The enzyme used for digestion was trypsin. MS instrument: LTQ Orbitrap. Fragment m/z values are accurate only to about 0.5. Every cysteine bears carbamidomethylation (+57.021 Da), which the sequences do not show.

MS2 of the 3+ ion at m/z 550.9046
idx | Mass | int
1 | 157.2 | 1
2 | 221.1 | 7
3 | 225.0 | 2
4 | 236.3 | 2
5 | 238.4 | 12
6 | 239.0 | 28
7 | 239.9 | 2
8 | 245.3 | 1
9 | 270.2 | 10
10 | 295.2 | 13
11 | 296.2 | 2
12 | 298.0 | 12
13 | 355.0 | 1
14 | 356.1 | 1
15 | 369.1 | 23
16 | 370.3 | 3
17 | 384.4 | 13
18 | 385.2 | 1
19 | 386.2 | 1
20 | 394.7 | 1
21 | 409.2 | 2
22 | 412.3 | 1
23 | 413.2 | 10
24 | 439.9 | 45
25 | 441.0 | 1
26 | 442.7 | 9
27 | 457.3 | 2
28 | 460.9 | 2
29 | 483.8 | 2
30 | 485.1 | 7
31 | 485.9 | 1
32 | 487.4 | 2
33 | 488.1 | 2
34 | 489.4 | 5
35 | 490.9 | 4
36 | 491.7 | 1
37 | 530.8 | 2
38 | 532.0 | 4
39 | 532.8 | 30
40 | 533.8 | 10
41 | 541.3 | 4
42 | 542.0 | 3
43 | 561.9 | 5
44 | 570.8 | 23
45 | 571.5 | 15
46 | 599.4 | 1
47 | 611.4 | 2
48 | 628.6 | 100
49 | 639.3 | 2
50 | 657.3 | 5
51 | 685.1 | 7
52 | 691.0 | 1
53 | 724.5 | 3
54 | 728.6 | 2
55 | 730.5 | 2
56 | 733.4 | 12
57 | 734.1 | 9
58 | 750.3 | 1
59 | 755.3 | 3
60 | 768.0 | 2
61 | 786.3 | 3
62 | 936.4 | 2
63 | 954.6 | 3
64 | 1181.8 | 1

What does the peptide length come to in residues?
15 residues long.

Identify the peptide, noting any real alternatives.
DS(+79.97)LDEDEPAKPAAGR
Confidence: very high, 99%
Next best: none found

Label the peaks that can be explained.
384.4 y8²⁺, 570.8 y11²⁺, 628.6 y12²⁺, 685.1 y13²⁺, 755.3 b6, 439.9 y9-H2O²⁺, 561.9 y11-H2O²⁺, 298.0 b3-H3PO4, 413.2 b4-H3PO4, 657.3 b6-H3PO4, 786.3 b7-H3PO4, 954.6 b9-H3PO4, 542.0 b10-H3PO4²⁺

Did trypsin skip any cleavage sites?
None.

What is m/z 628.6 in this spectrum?
The peak at m/z 628.6 is the ion y12²⁺, which here means the last 12 residues (DEDEPAKPAAGR), charge 2+.

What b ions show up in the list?
b6.